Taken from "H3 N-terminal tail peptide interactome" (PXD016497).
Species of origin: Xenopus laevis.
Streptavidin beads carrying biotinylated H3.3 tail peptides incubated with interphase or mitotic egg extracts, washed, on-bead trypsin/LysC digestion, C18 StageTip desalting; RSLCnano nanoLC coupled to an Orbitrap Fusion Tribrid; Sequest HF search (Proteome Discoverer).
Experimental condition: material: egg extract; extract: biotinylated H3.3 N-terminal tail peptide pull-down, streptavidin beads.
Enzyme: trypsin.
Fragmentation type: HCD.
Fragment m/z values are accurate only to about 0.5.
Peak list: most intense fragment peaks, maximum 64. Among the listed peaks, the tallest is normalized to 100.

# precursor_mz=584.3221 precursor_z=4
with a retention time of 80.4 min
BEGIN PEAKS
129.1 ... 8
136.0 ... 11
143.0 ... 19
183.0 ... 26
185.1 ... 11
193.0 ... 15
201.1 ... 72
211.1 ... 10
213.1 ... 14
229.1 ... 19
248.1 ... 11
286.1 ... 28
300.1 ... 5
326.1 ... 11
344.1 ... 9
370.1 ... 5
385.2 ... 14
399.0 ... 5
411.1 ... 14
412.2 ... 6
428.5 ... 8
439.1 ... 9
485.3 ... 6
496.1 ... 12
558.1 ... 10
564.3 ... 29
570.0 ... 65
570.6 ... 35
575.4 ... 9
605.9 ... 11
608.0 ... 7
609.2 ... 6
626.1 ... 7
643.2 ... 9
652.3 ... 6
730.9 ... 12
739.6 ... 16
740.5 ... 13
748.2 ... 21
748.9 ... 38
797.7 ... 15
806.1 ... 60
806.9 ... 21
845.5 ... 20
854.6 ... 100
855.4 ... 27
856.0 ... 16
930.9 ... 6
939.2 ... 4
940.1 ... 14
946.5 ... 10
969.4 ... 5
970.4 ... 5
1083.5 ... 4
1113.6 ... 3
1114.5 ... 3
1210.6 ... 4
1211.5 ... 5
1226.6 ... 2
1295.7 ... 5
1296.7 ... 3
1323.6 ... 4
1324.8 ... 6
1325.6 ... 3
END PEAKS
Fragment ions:
mz,ion
248.1,y2
385.2,y3
193.0,y3²⁺
739.6,y6
748.9,y13²⁺
806.1,y14²⁺
854.6,y15²⁺
570.0,y15³⁺
608.0,y16³⁺
229.1,b2
344.1,b3
129.1,y1-H2O
845.5,y15-H2O²⁺
211.1,b2-H2O
326.1,b3-H2O
439.1,b4-H2O
496.1,b5-H2O
201.1,a2
Candidates, best first:
1) EVDIGIPDSTGRLEILQIHTK (very high)
Intensity explained: 50% | Observed mass: 2333.259 Da